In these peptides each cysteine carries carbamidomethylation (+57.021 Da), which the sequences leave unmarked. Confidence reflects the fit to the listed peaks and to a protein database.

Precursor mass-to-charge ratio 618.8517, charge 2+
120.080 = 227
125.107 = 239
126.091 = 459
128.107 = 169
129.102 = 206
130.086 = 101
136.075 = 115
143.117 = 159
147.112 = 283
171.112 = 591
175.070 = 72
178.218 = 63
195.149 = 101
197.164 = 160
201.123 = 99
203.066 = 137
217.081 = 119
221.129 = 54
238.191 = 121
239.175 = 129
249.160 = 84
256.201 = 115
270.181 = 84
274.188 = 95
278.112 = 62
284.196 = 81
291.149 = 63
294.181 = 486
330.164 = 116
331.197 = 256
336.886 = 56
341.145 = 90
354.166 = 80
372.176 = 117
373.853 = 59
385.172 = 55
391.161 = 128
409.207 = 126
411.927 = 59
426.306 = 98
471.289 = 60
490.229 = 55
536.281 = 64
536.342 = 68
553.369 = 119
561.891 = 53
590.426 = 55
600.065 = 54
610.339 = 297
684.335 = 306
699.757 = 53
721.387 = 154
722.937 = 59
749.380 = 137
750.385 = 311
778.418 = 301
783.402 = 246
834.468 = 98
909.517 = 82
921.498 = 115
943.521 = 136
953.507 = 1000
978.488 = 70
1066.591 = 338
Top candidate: [Acetyl]-KIGIVFQDFK (probable, 90%)
Modified residues: acetylation on the N-terminus
Elemental formula: C60H93N13O15
Calculated monoisotopic mass: 1235.6914 Da
Error: -2.1 ppm
Matched intensity: 51%
Cleavages seen: 7 of 9
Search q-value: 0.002
Species: Flavobacterium johnsoniae
Measured neutral mass: 1235.689 Da
Peak annotations: 147.112: y1; 294.181: y2; 409.207: y3; 684.335: y5; 783.402: y6; 953.507: y8; 1066.591: y9; 171.112: b1; 284.196: b2; 553.369: b5; 943.521: b8; 129.102: y1-H2O; 130.086: y1-NH3; 536.342: b5-NH3; 143.117: a1; 256.201: a2; 610.339: prec-NH3^2; 270.181: internal-GIV; 391.161: internal-FQD; 490.229: internal-VFQD; 120.080: imm F

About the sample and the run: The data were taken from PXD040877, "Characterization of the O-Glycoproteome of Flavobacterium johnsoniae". The biological source of the sample is Flavobacterium johnsoniae UW101. The enzyme used for digestion was trypsin. The measurements were made on Orbitrap Fusion Lumos.